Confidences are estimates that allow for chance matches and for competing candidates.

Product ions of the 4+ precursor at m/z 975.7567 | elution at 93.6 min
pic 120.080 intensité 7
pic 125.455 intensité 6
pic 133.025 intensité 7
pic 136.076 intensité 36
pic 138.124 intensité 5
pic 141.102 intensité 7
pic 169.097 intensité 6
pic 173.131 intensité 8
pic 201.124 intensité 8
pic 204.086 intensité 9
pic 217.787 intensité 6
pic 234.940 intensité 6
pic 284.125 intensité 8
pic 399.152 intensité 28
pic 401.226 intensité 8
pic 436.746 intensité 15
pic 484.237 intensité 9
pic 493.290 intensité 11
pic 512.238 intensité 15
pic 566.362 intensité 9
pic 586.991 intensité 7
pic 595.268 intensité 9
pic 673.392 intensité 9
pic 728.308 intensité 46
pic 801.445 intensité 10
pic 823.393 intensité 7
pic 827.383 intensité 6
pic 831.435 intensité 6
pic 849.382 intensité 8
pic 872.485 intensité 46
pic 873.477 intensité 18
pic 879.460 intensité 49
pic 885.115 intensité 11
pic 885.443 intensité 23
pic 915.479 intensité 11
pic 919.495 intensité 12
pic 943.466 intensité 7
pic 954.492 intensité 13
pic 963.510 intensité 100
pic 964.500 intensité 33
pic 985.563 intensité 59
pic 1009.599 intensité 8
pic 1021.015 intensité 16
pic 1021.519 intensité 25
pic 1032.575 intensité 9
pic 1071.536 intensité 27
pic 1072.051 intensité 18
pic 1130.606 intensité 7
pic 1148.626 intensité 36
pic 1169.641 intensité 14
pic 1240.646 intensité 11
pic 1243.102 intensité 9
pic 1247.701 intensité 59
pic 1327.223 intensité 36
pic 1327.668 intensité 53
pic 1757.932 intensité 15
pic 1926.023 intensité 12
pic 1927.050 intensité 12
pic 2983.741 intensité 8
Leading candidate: KGSITSVQAIYVPADDLTDPAPATTFAHLD[Carbamidomethyl]ATTVLSR
Confidence: 35%
Could also be: anything else (prob. 65%)
Observed mass: 3898.998 Da
Annotated peaks: 120.080 is imm F; 136.076 is imm Y; 169.097 is b2-17; 173.131 is internal SI-28; 201.124 is internal SI; 284.125 is internal PAD; 399.152 is internal PADD; 401.226 is b8(2+); 436.746 is b9(2+); 493.290 is b10(2+); 512.238 is internal PADDL; 673.392 is b7; 801.445 is b8; 872.485 is b9; 879.460 is y16(2+); 885.115 is y25(3+); 885.443 is y25(3+) isotope; 919.495 is y8; 954.492 is y18-18(2+); 963.510 is y18(2+); 985.563 is b10; 1021.015 is y19(2+); 1021.519 is y19(2+) isotope; 1032.575 is y9; 1071.536 is y20(2+); 1072.051 is b21(2+); 1130.606 is b11-18; 1148.626 is b11; 1169.641 is y10; 1240.646 is y11; 1243.102 is y23(2+); 1247.701 is b12; 1757.932 is y16; 1926.023 is y18

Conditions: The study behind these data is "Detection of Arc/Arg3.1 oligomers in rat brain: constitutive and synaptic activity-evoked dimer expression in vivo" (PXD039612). This one is from Rattus norvegicus. Proteolytic enzyme: trypsin. The spectra come from Orbitrap Exploris 480, and fragmentation was by HCD.